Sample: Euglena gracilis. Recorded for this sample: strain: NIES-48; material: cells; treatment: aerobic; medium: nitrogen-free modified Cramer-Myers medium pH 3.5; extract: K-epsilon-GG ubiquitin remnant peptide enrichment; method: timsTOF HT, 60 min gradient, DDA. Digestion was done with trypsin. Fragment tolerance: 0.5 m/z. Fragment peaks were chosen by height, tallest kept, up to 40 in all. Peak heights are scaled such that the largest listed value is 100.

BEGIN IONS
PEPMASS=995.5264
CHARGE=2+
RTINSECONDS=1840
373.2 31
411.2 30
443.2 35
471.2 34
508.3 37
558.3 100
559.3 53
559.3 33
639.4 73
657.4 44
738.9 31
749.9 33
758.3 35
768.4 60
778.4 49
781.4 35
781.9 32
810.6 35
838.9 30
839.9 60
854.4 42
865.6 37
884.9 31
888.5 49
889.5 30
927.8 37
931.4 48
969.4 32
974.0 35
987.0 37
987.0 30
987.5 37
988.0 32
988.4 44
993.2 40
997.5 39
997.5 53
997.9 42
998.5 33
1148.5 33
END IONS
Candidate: TITLEVESNDTIDNVKAK
Match probability: 90%
Lower-ranked matches: none in contention
Theoretical neutral mass: 1989.0266 Da; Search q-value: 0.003; Protein: Ubiquitin-ribosomal protein eL40 fusion protein (A0A7L5NVQ0); Location: 12-29; Observed mass: 1989.038 Da
Peak labels:
411.2,b4-H2O
558.3,b5
639.4,b6-H2O
657.4,b6
768.4,b7-H2O
781.4,y14++
888.5,y8
889.5,y8 isotope
969.4,b9-H2O
987.5,b9